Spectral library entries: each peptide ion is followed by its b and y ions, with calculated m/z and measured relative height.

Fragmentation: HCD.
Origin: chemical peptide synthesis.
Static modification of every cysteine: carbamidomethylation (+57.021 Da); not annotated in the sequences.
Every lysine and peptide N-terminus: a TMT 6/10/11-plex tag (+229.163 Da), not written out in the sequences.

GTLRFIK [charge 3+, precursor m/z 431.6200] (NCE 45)
287.19(320) <b1>,
329.22(240) <b4^2+>,
376.28(899) <y1>,
388.24(999) <b2>,
396.77(10) <y4^2+>,
402.75(30) <b5^2+>,
453.31(20) <y5^2+>,
459.29(30) <b6^2+>,
489.36(370) <y2>,
501.32(360) <b3>,
636.43(210) <y3>,
657.42(10) <b4>

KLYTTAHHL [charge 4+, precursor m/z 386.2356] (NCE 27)
132.10(70) <y1>,
136.08(350) <y3^3+>,
203.61(20) <y3^2+>,
239.13(50) <y4^2+>,
269.16(410) <y2>,
289.66(70) <y5^2+>,
294.22(170) <b1^2+>,
350.76(999) <b2^2+>,
406.22(210) <y3>,
432.29(989) <b3^2+>,
477.26(230) <y4>,
478.25(60) <y8^2+>,
482.82(350) <b4^2+>,
533.34(130) <b5^2+>,
568.86(90) <b6^2+>,
578.30(160) <y5>,
637.39(120) <b7^2+>,
679.35(70) <y6>

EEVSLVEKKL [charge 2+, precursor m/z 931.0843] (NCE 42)
359.21(539) <b1>,
488.26(999) <b2>,
489.36(220) <y2>,
537.87(60) <y5^2+>,
587.32(370) <b3>,
594.41(40) <y6^2+>,
637.93(80) <y7^2+>,
674.36(559) <b4>,
686.91(80) <b8^2+>,
787.44(450) <b5>,
846.62(320) <y3>,
865.54(90) <b9^2+>,
886.51(280) <b6>,
975.66(240) <y4>,
1015.55(190) <b7>,
1074.73(150) <y5>,
1187.81(60) <y6>,
1274.84(150) <y7>,
1372.81(60) <b8>,
1502.96(40) <y9>